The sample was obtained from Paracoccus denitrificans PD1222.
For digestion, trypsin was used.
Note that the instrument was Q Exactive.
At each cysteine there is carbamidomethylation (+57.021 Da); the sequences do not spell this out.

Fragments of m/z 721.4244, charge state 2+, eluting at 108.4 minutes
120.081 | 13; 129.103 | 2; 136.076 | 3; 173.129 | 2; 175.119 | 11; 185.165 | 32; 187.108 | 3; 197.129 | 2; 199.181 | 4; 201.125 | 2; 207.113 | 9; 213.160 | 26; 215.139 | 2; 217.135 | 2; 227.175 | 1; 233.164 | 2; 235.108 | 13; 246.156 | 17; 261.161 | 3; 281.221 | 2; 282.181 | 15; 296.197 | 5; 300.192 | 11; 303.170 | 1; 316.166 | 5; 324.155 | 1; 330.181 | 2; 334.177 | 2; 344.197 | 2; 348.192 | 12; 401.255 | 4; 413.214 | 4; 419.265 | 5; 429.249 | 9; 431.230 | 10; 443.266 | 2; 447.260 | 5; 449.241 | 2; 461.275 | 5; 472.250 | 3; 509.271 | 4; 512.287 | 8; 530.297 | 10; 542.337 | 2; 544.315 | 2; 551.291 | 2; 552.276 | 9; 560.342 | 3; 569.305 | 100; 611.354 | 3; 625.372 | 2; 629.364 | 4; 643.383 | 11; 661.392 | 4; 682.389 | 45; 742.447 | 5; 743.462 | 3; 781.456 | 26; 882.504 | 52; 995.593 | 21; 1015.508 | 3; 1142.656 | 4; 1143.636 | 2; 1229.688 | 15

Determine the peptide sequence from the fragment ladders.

In neutral form, the 2+ precursor at m/z 721.4244 has a mass of 1440.834 Da.

The y ladder begins at 19.018 (water plus a proton) and is read from the C-terminus:
y1 175.119: +156.101 = R
y2 246.156: +71.037 = A
y4 472.250: +226.094 = maybe E + P; order not shown
y5 569.305: +97.055 = P
y6 682.389: +113.084 = L/I
y7 781.456: +99.067 = V
y8 882.504: +101.048 = T
y9 995.593: +113.089 = L/I
y10 1142.656: +147.063 = F
y11 1229.688: +87.032 = S
Gap from the last y ion to MH+: 212.15 = maybe L/I + V; order not shown

Stepping through the b ions from the N-terminus, beginning from a proton (1.007):
b2 213.160: +212.153 = maybe L/I + V; order not shown
b3 300.192: +87.032 = S
b4 447.260: +147.068 = F
b5 560.342: +113.082 = L/I
b6 661.392: +101.050 = T

Together the steps give {212.153}SFLTVLP{226.094}AR, with each open stretch written as its mass. Mass does not tell L from I, so L stands for either.

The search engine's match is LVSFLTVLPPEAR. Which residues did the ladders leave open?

212.153 = LV (calculated 212.152)
226.094 = PE (calculated 226.095)
Its calculated mass is 1440.834 Da, and the precursor gives 1440.834.

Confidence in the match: high
Labelled peaks:
immonium F: 120.08
TV-CO internal: 173.13
y1+: 175.12
a2+: 185.17
VS internal: 187.11
LT-H2O internal: 197.13
TV internal: 201.13
SF-CO internal: 207.11
b2+: 213.16
LT internal: 215.14
FL-CO internal: 233.16
SF internal: 235.11
y2+: 246.16
FL internal: 261.16
b3-H2O+: 282.18
b3+: 300.19
VSF-H2O internal: 316.17
PPE internal: 324.16
SFL-H2O internal: 330.18
VSF internal: 334.18
SFL internal: 348.19
a4+: 419.27
b4-H2O+: 429.25
b4+: 447.26
SFLT internal: 449.24
FLTV internal: 461.28
y4+: 472.25
b5-H2O+: 542.34
y5-H2O+: 551.29
y5-NH3+: 552.28
b5+: 560.34
y5+: 569.31
b6-H2O+: 643.38
b6+: 661.39
y6+: 682.39
b7-H2O+: 742.45
y7+: 781.46
y8+: 882.50
y9+: 995.59
y10+: 1142.66
y11+: 1229.69